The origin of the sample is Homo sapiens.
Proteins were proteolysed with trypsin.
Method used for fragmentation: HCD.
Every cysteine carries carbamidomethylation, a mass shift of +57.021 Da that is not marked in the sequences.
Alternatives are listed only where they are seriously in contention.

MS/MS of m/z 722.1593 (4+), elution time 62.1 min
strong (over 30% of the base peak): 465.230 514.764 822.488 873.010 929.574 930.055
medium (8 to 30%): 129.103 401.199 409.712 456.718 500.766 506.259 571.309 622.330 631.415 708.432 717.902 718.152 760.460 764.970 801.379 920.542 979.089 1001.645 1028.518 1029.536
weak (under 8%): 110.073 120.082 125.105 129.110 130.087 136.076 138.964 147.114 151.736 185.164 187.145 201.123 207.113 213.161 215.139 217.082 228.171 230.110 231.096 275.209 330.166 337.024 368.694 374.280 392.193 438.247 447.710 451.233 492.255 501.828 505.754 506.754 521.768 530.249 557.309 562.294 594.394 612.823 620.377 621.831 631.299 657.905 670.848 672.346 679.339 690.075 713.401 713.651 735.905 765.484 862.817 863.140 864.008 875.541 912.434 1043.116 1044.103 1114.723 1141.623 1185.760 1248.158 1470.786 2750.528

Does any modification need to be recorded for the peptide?
Modifications to report: none.

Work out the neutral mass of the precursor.
First m/z − 1.00728, then × 4: 2884.608 Da.

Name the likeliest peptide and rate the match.
KTAHSFEQVLTDITEAIKLETGVVKK (0.99)

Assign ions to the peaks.
110.073: immonium H, 120.082: immonium F, 129.103: y1-H2O, 130.087: y1-NH3, 147.114: y1, 185.164: VL-CO internal, 187.145: LT-CO internal, 213.161: VL internal, 215.139: LT internal, 217.082: TD internal, 228.171: VK internal, 231.096: TE internal, 275.209: y2, 330.166: LTD internal, 374.280: y3, 392.193: b7-H2O^2, 401.199: b7^2, 438.247: b4, 456.718: b8-NH3^2, 465.230: b8^2, 505.754: b9-H2O^2, 514.764: b9^2, 562.294: b10-H2O^2, 571.309: b10^2, 612.823: b11-H2O^2, 621.831: b11^2, 631.415: y6, 657.905: y12^2, 672.346: b6, 679.339: b12^2, 708.432: y13^2, 717.902: precursor-NH3^4, 718.152: precursor-NH3^4 isotope, 760.460: y7, 764.970: y14^2, 822.488: y15^2, 864.008: y16-H2O^2, 873.010: y16^2, 912.434: b8-NH3, 920.542: y17-H2O^2, 979.089: y18^2, 1001.645: y9, 1028.518: b9, 1043.116: y19^2, 1114.723: y10, 1185.760: y11, 1248.158: b23-NH3^2